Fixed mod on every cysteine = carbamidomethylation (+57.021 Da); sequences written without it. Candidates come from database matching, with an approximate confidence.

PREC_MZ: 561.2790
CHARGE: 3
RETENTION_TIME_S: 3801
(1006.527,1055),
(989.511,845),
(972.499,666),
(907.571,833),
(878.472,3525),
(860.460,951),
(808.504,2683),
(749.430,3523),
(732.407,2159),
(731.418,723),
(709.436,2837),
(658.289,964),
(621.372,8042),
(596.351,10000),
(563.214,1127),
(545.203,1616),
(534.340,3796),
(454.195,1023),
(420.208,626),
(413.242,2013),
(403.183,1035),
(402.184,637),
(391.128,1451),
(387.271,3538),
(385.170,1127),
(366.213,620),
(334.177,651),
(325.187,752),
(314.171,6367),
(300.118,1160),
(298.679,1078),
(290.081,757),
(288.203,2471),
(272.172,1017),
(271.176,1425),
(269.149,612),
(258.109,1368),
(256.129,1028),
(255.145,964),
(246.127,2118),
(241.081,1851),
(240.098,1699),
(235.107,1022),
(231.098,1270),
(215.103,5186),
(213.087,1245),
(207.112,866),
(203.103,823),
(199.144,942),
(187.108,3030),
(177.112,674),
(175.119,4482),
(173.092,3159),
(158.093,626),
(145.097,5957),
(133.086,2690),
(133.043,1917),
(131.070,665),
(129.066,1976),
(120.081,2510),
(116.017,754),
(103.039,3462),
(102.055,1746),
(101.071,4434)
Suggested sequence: TATECIQEQSFVIR [almost certain]
Modified residues: only the fixed ones | Molecular formula: C71H116N20O25S | Mass error: +0.6 ppm | Protein: Integrin beta-2 (ITGB2, P05107) | Taxon: Homo sapiens
Peaks accounted for:
m/z 175.119: y1
m/z 288.203: y2
m/z 387.271: y3
m/z 534.340: y4
m/z 621.372: y5
m/z 749.430: y6
m/z 878.472: y7
m/z 1006.527: y8
m/z 173.092: b2
m/z 403.183: b4
m/z 563.214: b5
m/z 158.093: y1-NH3
m/z 271.176: y2-NH3
m/z 731.418: y6-H2O
m/z 732.407: y6-NH3
m/z 366.213: y6-H2O(2+)
m/z 860.460: y7-H2O
m/z 989.511: y8-NH3
m/z 256.129: b3-H2O
m/z 385.170: b4-H2O
m/z 545.203: b5-H2O
m/z 658.289: b6-H2O
m/z 145.097: a2
m/z 203.103: int. TE-CO
m/z 207.112: int. SF-CO
m/z 213.087: int. TE-H2O
m/z 231.098: int. TE
m/z 235.107: int. SF
m/z 240.098: int. QE-H2O
m/z 258.109: int. QE
m/z 290.081: int. EC
m/z 334.177: int. SFV
m/z 391.128: int. TEC
m/z 402.184: int. CIQ
m/z 101.071: imm(Q)
m/z 102.055: imm(E)
m/z 120.081: imm(F)
m/z 133.043: imm(C(cam))
Another precursor seems to contribute: DVVVIPAGVPR, 2+, precursor 561.34. Ions: b2 215.103, y2 272.172, b3 314.171, b4 413.242, y6 596.351, y7 709.436, y8 808.504, y9 907.571

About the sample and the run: The analysed material came from Homo sapiens. Sample details: material: primary macrophages; treatment: uninfected; time: 6 h; extract: phosphopeptide enrichment (iron affinity); method: Q Exactive positive DDA top10 HCD, 110 min gradient. Precursors were fragmented using HCD.